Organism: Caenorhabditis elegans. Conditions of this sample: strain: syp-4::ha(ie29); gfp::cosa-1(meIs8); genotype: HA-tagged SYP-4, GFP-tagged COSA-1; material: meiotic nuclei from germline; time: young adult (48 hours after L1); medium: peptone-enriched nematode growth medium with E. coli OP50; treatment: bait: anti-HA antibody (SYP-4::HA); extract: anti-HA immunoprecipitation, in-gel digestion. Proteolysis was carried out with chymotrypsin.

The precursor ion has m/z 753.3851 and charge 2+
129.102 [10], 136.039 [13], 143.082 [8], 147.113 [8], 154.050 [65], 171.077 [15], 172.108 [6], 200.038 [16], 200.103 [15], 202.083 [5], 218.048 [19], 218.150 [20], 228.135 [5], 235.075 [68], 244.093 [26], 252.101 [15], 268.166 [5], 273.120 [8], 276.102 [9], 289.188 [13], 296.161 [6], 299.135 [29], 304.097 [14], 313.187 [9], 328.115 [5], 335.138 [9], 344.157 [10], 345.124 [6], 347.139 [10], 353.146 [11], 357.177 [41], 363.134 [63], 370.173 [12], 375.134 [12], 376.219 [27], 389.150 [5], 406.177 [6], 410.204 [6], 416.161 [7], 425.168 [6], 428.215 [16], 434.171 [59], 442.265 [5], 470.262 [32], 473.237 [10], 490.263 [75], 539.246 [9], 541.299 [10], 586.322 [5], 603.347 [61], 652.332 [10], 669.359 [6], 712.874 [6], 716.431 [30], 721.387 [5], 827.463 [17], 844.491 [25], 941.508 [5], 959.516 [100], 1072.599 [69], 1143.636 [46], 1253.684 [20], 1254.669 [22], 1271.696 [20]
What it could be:
  SM(ox)QAIDQIINSAAK 99%
PTMs: oxidation on M2
Formula: C62H108N18O23S
Error: +0.1 ppm
Backbone bonds with an ion: 12 of 13
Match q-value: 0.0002
Observed mass: 1504.756 Da
Cleavage: one end was not made by the enzyme
Residues whose order the peaks leave open: S1-M2
Identified fragments: y9 (959.516), y5 (490.263), y10 (1072.599), b2 (235.075), b3 (363.134), y6 (603.347), b4 (434.171), y11 (1143.636), internal-IDQ (357.177), internal-IDQI (470.262), y7 (716.431), b3-CH4SO (299.135), y4 (376.219), internal-DQ (244.093), y8 (844.491), y12-NH3 (1254.669), y12-H2O (1253.684), y12 (1271.696), y2 (218.150), y8-NH3 (827.463), internal-QAID (428.215), internal-QA (200.103), b2-CH4SO (171.077), y3 (289.188), b4-CH4SO (370.173), y5-NH3 (473.237), y1-H2O (129.102), internal-M(ox)QA (347.139), internal-NSAA (344.157), internal-QAI (313.187), a3 (335.138), internal-M(ox)Q (276.102), internal-NSA (273.120), y1 (147.113), internal-AA (143.082), b4-H2O (416.161), a4 (406.177), internal-QA-CO (172.108), b3-H2O (345.124), precursor-CH4SO++ (721.387), internal-NS (202.083), y6-NH3 (586.322), internal-IN (228.135), y9-H2O (941.508)